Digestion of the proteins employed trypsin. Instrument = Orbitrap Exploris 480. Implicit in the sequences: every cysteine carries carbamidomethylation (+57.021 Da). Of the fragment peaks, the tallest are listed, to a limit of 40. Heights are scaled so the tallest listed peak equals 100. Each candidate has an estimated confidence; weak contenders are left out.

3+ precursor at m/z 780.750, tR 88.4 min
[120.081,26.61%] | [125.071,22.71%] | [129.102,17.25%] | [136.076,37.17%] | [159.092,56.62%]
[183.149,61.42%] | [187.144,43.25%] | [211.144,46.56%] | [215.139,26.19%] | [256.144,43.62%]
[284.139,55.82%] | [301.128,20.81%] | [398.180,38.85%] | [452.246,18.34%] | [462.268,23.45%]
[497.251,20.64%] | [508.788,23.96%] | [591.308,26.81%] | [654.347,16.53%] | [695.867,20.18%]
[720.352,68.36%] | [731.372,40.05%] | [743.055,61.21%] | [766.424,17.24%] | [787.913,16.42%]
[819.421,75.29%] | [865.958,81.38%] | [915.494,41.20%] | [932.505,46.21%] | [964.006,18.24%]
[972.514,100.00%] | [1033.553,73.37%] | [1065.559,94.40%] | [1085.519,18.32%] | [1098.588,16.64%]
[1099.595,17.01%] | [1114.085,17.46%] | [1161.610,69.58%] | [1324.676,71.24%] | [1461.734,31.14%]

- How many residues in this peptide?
  A total of 20 residues.

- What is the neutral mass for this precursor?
  First m/z − 1.00728, then × 3: 2339.228 Da.

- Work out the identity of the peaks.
  462.268	y4
591.308	y5
720.352	y6
819.421	y7
932.505	y8
1033.553	y9
1161.610	y10
1324.676	y11
1461.734	y12
731.372	y12++
787.913	y13++
865.958	y15++
915.494	y16++
972.514	y17++
1065.559	y18++
1114.085	y19++
743.055	y19+++
211.144	b2
766.424	b7
508.788	b9++
654.347	b11++
964.006	y17-NH3++
695.867	b12-H2O++
183.149	a2
187.144	int(TL-CO)
215.139	int(TL)
256.144	int(PW-CO)
284.139	int(PW)
301.128	int(WN)
398.180	int(PWN)
497.251	int(PWNV)
136.076	immonium Y
159.092	immonium W

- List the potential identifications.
  - LPWNVGVLHYQTLVEETVSR - 99%